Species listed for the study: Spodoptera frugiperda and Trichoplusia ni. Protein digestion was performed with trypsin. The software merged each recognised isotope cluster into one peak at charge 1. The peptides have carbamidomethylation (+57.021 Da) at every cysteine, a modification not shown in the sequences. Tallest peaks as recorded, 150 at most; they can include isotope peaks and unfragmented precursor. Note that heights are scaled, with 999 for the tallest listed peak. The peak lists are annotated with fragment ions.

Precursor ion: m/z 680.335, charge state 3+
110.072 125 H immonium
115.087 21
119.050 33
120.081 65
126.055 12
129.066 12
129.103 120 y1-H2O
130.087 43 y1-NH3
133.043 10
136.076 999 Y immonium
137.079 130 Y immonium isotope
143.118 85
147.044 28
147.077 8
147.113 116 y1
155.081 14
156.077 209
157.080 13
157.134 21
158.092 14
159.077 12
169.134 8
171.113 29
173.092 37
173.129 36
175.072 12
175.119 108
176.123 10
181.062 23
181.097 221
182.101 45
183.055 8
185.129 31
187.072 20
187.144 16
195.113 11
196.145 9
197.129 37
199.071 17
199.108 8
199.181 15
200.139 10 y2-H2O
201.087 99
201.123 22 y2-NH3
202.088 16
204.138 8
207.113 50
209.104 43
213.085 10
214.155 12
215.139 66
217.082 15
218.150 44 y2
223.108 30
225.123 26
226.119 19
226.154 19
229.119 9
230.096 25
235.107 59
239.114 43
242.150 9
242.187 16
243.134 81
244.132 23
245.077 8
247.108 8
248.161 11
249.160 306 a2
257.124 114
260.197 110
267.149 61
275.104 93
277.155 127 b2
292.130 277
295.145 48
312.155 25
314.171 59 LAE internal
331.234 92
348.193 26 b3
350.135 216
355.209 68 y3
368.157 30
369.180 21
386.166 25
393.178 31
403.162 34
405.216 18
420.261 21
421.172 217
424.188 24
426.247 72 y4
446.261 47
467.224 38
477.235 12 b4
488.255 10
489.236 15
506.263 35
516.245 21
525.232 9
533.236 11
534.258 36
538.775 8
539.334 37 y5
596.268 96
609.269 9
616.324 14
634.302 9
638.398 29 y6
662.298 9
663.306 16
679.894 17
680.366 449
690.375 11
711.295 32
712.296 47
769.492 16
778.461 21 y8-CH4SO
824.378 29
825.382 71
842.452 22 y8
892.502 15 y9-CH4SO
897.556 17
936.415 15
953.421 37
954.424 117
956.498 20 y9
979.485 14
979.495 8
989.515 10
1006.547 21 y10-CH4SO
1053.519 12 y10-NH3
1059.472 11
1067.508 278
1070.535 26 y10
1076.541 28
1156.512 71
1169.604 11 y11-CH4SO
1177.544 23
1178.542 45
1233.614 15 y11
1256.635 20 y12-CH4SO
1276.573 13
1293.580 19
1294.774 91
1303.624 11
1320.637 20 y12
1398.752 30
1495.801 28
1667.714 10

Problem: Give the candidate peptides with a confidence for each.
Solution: YLAELESYNNGM(ox)VLAHAK
Estimated confidence: 99%
Not ruled out: nothing close